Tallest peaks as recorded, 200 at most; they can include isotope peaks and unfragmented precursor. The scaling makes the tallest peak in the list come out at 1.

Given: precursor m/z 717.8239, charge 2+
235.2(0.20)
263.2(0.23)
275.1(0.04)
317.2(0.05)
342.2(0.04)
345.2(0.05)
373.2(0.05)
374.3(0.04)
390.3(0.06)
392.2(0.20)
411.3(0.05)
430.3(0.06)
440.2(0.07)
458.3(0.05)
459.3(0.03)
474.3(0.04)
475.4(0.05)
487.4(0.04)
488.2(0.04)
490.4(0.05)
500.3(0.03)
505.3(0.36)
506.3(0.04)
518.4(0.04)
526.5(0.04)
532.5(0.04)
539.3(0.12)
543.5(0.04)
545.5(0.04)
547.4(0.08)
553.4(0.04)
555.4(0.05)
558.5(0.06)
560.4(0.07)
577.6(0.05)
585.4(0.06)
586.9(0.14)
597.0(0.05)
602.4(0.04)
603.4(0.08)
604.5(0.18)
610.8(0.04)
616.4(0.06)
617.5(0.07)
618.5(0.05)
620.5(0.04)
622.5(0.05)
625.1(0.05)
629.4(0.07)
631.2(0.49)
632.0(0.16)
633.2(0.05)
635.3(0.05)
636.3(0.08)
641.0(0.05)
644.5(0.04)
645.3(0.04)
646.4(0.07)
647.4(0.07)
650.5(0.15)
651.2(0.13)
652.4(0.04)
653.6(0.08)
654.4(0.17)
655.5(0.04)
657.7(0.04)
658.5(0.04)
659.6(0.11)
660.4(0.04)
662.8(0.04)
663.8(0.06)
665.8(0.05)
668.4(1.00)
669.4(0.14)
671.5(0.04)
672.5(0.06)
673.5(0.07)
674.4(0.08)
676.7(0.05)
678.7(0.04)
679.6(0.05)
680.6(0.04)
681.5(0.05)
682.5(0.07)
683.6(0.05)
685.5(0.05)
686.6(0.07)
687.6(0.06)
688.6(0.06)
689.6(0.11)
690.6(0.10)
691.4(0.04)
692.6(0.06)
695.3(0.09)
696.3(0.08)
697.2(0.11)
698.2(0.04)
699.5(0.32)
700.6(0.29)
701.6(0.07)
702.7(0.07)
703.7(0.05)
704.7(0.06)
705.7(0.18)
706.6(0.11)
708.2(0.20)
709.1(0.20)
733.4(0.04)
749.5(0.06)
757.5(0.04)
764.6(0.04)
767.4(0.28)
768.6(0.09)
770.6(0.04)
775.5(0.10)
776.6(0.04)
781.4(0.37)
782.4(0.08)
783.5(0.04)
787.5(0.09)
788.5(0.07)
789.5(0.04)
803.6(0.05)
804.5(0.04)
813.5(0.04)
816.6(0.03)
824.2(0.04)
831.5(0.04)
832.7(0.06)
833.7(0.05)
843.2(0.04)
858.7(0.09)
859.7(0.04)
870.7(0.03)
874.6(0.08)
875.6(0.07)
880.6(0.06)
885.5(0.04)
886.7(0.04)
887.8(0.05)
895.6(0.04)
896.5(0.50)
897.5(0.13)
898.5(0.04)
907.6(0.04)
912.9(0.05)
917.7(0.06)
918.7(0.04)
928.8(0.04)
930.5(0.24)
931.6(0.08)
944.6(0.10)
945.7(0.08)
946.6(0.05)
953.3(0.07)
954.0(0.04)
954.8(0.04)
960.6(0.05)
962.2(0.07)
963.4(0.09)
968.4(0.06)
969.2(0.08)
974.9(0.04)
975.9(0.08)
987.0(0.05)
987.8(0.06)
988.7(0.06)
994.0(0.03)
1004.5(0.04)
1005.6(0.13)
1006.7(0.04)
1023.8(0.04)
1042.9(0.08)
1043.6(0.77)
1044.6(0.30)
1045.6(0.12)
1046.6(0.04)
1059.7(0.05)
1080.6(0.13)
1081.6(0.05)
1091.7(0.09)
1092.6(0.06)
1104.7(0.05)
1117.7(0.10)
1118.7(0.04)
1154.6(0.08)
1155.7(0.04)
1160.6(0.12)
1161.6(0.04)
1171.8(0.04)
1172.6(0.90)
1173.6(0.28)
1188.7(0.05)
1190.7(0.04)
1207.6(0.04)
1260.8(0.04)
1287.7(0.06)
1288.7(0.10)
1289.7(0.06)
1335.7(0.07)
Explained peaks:
668.4 → y5
1172.6 → y9
1043.6 → y8
896.5 → y7
781.4 → y6
505.3 → y4
1044.6 → y8 isotope
1173.6 → y9 isotope
767.4 → b6
930.5 → b7
263.2 → b2
709.1 → p-H2O++
392.2 → b3
235.2 → a2
654.4 → b5
586.9 → y9++
669.4 → y5 isotope
897.5 → y7 isotope
539.3 → b4
1160.6 → b9
1288.7 → b10
768.6 → b6 isotope
782.4 → y6 isotope
1154.6 → y9-H2O
636.3 → b5-H2O
931.6 → b7 isotope
390.3 → y3
1289.7 → b10 isotope
749.5 → b6-H2O
506.3 → y4 isotope
655.5 → b5 isotope
275.1 → y2
1161.6 → b9 isotope
1155.7 → y9-H2O isotope
Top candidate: VYEFDLYDDQK
ID confidence: 99%
Formula: C66H91N13O23
Mass error: -1.3 ppm
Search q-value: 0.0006
Order not fixed by the main ion series: V1-Y2

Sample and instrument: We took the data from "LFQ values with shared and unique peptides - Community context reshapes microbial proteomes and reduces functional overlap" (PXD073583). Recorded for this sample: medium: YCFA medium. The protease here was trypsin. Tandem mass spectra were obtained by CID. Expect fragment mass errors of up to 0.5 m/z.